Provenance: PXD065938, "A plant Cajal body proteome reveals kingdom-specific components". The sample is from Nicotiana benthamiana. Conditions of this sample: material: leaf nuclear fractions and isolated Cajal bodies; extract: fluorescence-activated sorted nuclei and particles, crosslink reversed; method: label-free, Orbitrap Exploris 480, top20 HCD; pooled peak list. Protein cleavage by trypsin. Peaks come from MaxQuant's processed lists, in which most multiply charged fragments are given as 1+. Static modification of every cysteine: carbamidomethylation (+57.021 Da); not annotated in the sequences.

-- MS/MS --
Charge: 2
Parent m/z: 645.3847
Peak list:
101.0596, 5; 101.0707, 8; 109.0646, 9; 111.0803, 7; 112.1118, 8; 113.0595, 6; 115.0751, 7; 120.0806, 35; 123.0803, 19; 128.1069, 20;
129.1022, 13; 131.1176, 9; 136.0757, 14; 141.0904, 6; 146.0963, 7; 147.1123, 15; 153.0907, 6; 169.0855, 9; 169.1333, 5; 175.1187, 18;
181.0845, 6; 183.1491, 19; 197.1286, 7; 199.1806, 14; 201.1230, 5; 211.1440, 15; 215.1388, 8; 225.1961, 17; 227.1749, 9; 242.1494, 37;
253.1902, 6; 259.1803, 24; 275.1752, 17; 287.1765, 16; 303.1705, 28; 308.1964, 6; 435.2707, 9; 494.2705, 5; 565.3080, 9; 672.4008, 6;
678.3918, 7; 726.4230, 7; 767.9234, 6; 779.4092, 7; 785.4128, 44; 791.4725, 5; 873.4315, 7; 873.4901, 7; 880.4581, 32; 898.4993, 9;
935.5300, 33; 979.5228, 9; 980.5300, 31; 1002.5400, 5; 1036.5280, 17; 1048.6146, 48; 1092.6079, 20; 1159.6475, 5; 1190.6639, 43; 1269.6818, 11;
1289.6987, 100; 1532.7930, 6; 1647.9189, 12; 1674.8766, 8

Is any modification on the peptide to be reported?
No, none.

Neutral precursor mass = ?
Mass (neutral) 1288.755 Da, computed as (m/z − 1.00728) × 2.

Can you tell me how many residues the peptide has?
12 residues long.

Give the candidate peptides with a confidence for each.
#1 LQLGSLIAAFTR - near certain

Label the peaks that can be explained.
175.1187 = y1 | 494.2705 = y4 | 565.3080 = y5 | 678.3918 = y6 | 791.4725 = y7 | 935.5300 = y9 | 1048.6146 = y10 | 242.1494 = b2 | 1159.6475 = y11-NH3 | 101.0707 = imm(Q) | 120.0806 = imm(F)